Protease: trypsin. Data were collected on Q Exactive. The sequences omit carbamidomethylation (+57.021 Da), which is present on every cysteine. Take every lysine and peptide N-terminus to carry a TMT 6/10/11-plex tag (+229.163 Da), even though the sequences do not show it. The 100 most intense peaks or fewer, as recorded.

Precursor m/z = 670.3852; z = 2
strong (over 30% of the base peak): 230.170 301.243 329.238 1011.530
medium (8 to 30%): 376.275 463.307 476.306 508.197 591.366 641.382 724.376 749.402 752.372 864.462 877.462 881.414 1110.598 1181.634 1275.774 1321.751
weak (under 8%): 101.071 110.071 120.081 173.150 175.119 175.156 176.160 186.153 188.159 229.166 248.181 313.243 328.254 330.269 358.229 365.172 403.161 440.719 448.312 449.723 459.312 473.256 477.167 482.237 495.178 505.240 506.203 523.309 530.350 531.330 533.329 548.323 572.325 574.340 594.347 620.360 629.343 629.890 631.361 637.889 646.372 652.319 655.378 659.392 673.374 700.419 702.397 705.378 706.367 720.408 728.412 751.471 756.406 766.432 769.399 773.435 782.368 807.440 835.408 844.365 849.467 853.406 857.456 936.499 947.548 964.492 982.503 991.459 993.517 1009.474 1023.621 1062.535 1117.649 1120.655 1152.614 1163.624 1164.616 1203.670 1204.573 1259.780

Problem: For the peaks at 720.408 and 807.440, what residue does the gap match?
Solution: The spacing of 87.032 matches serine (S), whose residue mass is 87.032.

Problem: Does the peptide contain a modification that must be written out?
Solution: Modifications to report: none.

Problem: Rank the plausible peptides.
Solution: VFGSEQSK
Est. probability: 99%

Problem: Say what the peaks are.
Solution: y(1) = 376.275; y(2) = 463.307; y(3) = 591.366; y(4) = 720.408; y(5) = 807.440; y(6) = 864.462; y(7) = 1011.530; b(1) = 329.238; b(2) = 476.306; b(3) = 533.329; b(4) = 620.360; b(5) = 749.402; b(6) = 877.462; b(7) = 964.492; y(3)-NH3 = 574.340; y(4)-H2O = 702.397; y(7)-H2O = 993.517; a(1) = 301.243; a(2) = 448.312; a(6) = 849.467; a(7) = 936.499; imm Q = 101.071; imm F = 120.081; intact tag = 230.170

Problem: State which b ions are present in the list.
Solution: b1, b2, b3, b4, b5, b6 and b7.

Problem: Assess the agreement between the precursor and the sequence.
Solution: Expected m/z 670.3847; deviation +0.7 ppm.